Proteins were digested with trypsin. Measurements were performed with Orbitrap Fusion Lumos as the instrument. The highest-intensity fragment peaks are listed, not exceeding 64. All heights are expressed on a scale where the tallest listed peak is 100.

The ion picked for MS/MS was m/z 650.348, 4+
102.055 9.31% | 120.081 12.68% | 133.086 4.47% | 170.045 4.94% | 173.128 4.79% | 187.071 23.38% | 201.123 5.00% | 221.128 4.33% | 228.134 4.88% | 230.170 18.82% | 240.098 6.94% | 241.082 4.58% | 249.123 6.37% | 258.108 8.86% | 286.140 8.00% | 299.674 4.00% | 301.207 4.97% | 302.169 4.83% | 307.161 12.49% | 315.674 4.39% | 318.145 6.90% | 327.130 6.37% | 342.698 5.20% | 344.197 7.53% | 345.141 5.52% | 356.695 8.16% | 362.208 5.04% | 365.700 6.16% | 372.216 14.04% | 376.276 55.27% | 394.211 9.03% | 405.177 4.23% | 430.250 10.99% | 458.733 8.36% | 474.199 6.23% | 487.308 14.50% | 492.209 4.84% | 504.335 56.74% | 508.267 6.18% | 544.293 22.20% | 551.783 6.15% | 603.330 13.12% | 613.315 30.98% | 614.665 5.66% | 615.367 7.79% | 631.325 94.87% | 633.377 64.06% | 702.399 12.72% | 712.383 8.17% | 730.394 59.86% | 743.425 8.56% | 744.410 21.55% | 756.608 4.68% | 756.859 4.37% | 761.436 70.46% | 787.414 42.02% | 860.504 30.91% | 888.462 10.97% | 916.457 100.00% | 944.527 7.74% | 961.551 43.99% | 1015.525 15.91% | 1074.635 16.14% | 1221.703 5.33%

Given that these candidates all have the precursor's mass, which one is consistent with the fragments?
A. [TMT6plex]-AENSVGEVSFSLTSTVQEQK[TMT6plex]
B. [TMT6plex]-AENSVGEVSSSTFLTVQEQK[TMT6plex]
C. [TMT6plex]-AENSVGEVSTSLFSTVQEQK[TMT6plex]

Answer: B

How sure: 0.99
Peak labels: 102.055 immonium E; 120.081 immonium F; 173.128 int. TV-CO; 187.071 int. GE; 201.123 int. TV; 221.128 int. TF-CO; 228.134 int. VQ; 230.170 tag ion; 240.098 int. QE-H2O; 249.123 int. TF; 258.108 int. QE; 286.140 int. VGE; 301.207 b_1; 344.197 int. TFL-H2O; 362.208 int. TFL; 372.216 y_4-H2O 2+; 376.276 y_1; 430.250 b_2; 487.308 y_2-NH3; 504.335 y_2; 544.293 b_3; 603.330 a_4; 613.315 b_4-H2O; 615.367 y_3-H2O; 631.325 b_4; 633.377 y_3; 702.399 a_5; 712.383 b_5-H2O; 730.394 b_5; 743.425 y_4-H2O; 744.410 y_4-NH3; 761.436 y_4; 787.414 b_6; 860.504 y_5; 888.462 a_7; 916.457 b_7; 944.527 y_6-NH3; 961.551 y_6; 1015.525 b_8; 1074.635 y_7; 1221.703 y_8